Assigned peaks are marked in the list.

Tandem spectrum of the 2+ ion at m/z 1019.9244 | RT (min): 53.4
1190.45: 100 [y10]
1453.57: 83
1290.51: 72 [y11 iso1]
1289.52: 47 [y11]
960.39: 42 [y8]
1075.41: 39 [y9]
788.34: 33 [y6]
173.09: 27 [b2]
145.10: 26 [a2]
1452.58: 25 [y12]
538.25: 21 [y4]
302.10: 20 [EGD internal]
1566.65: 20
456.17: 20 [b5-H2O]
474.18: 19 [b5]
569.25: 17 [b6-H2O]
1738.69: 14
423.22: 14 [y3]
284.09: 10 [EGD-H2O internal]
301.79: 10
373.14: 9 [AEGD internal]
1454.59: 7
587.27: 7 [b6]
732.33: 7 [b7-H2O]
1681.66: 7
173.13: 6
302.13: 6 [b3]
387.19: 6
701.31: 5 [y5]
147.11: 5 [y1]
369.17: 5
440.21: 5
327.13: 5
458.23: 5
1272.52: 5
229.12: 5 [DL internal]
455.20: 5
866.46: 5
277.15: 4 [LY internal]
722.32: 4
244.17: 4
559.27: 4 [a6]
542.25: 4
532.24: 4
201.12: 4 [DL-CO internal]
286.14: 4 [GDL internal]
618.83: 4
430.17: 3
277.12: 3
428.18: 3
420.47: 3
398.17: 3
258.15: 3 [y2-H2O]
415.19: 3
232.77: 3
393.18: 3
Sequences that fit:
1. TAEGDLYVDDGDSYDFEK | 99%
Modifications: none
Elemental formula: C88H123N19O37
Monoisotopic mass: 2037.8327 Da
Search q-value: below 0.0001
Source protein: alpha-glucosidase (SMACR_04391, A0A8S8ZR79)
Protein's organism: Sordaria macrospora
Order not fixed by the main ion series: T1-A2, G4-D5, G11-D12, F16-E17

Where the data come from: Species sampled: Sordaria macrospora. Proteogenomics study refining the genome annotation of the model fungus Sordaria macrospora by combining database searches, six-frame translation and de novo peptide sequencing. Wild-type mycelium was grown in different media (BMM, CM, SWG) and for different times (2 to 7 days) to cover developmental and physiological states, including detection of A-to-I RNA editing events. Sample details: strain: R19027 (wild type); genotype: wild type; genome: PRJNA391581; material: mycelium; time: 7 days; medium: BMM liquid medium; method: trypsin digestion, pH 8. Digestion enzyme: trypsin.